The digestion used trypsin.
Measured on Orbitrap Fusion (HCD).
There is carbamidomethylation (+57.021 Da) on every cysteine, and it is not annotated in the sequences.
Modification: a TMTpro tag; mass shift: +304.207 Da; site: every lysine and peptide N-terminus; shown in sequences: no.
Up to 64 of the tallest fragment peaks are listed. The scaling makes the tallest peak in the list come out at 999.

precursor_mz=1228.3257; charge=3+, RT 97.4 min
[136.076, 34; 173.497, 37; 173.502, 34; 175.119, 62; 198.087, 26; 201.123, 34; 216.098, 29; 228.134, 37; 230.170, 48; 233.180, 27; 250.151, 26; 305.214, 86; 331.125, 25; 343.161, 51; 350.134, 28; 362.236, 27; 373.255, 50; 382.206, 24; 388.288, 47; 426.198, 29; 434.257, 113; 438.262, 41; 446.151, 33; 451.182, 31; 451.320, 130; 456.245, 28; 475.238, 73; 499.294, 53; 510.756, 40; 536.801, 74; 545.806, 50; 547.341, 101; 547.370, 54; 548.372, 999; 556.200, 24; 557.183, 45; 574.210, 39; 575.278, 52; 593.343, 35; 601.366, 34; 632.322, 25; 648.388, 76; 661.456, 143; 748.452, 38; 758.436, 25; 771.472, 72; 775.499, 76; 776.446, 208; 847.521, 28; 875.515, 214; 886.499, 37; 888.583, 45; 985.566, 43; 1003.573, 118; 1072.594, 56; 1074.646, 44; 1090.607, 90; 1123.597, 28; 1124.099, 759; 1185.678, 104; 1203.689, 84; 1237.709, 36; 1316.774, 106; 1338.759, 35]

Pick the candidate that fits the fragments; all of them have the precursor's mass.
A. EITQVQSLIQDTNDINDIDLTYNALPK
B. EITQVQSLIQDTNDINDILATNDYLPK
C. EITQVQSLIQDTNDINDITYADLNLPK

C. Matches (b and y ions) = 13 for A, 13 for B and 17 for C.

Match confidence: 0.99
Peak identities: 136.08 -> Imm-Y; 198.09 -> QS-H2O internal; 201.12 -> SL internal; 216.10 -> QS internal; 228.13 -> QV internal; 305.21 -> whole tag; 331.13 -> DTN internal; 343.16 -> NDI internal; 350.13 -> YAD internal; 434.26 -> b1+; 446.15 -> DTND internal; 451.18 -> TYAD internal; 451.32 -> y1+; 456.25 -> INDI internal; 547.34 -> b2+; 548.37 -> y2+; 648.39 -> b3+; 661.46 -> y3+; 748.45 -> a4+; 758.44 -> b4-H2O+; 775.50 -> y4+; 776.45 -> b4+; 847.52 -> a5+; 875.52 -> b5+; 888.58 -> y5+; 985.57 -> b6-H2O+; 1003.57 -> b6+; 1072.59 -> b7-H2O+; 1074.65 -> y7+; 1090.61 -> b7+; 1185.68 -> b8-H2O+; 1203.69 -> b8+; 1237.71 -> y8+; 1316.77 -> b9+; 1338.76 -> y9+